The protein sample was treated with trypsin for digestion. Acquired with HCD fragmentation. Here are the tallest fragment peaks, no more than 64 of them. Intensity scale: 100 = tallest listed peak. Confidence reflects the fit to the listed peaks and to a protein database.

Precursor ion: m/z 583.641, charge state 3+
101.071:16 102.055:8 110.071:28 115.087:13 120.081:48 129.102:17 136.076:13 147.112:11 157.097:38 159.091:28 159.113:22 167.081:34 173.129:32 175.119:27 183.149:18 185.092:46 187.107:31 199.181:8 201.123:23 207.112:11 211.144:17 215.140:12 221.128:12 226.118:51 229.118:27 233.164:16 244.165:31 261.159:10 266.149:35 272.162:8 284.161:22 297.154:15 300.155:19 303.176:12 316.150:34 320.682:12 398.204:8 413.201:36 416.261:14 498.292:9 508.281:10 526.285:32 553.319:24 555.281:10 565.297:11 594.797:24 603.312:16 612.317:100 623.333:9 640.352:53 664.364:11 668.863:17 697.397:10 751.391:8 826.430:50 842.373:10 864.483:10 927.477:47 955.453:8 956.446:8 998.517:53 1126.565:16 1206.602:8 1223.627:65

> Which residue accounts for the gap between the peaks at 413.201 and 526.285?
Gap: 113.084 | Match: leucine or isoleucine (L/I) | Residue mass: 113.084

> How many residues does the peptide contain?
Peptide length = 15 residues.

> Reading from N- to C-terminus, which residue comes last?
The residue is arginine (R).

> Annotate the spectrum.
{"175.119": "y1", "303.176": "y2", "416.261": "y3", "553.319": "y4", "640.352": "y5", "320.682": "y5^2+", "826.430": "y6", "927.477": "y7", "998.517": "y8", "1126.565": "y9", "1223.627": "y10", "612.317": "y10^2+", "668.863": "y11^2+", "185.092": "b2", "284.161": "b3", "413.201": "b4", "526.285": "b5", "623.333": "b6", "751.391": "b7", "555.281": "y9-NH3^2+", "1206.602": "y10-NH3", "603.312": "y10-H2O^2+", "167.081": "b2-H2O", "266.149": "b3-H2O", "508.281": "b5-H2O", "157.097": "a2", "498.292": "a5", "159.113": "int. SV-CO", "183.149": "int. LP-CO", "187.107": "int. SV", "201.123": "int. VE-CO", "211.144": "int. LP", "226.118": "int. PQ", "229.118": "int. VE", "297.154": "int. PQA", "316.150": "int. SVE", "398.204": "int. PQAT", "101.071": "Imm-Q", "102.055": "Imm-E", "110.071": "Imm-H", "159.091": "Imm-W"}

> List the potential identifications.
#1 PSVELPQATWSHLQR, confident

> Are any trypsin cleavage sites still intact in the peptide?
Missed cleavages: none.

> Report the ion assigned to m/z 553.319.
m/z 553.319, ion y4, the last 4 residues (HLQR), charge 1+.

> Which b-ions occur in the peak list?
b2, b3, b4, b5, b6 and b7.

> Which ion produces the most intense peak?
That's y10^2+ at m/z 612.317, in other words the last 10 residues (PQATWSHLQR), charge 2+.